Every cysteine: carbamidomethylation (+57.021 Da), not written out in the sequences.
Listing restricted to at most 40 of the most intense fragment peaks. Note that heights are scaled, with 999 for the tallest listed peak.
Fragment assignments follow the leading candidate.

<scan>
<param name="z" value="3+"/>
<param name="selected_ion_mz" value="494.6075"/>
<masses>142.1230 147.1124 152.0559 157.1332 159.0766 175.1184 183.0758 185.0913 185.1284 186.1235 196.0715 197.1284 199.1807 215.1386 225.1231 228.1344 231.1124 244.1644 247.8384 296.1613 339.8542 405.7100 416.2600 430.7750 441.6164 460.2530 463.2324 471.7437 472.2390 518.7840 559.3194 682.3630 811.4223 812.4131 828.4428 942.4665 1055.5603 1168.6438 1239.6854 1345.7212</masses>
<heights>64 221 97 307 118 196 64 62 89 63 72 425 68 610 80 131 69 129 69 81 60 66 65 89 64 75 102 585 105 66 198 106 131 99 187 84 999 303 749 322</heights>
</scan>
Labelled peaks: 1055.5603 [y9], 1239.6854 [y11], 215.1386 [a2], 471.7437 [y8++], 157.1332 [int(LA-CO)], 1168.6438 [y10], 147.1124 [y1], 828.4428 [y7], 228.1344 [int(IN)], 244.1644 [y2], 463.2324 [y8-NH3++], 185.1284 [int(LA)], 942.4665 [y8], 296.1613 [b3-H2O], 225.1231 [b2-H2O], 405.7100 [y7-H2O++]
Possible identities:
* ELALINAENRNPK (high)
Theoretical neutral mass: 1480.7998 Da
Explained intensity: 63%
Precursor neutral mass: 1480.801 Da
Order not shown by the fragments: E1-L2, A7-N11

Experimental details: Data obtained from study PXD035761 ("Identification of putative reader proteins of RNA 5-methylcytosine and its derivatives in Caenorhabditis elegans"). Sampled organism(s): Caenorhabditis elegans. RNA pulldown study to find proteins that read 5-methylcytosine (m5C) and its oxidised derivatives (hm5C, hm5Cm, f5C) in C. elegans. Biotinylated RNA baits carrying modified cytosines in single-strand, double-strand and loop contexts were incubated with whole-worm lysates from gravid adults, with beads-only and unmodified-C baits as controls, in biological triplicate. Sample details: material: whole worm lysate, RNA bait pulldown; time: gravid adult; medium: NGM plates with E. coli HB101. Protein cleavage by trypsin. Spectra from Q Exactive. These are deconvoluted peaks, so an ion of higher charge, the precursor included, can appear at its 1+ m/z.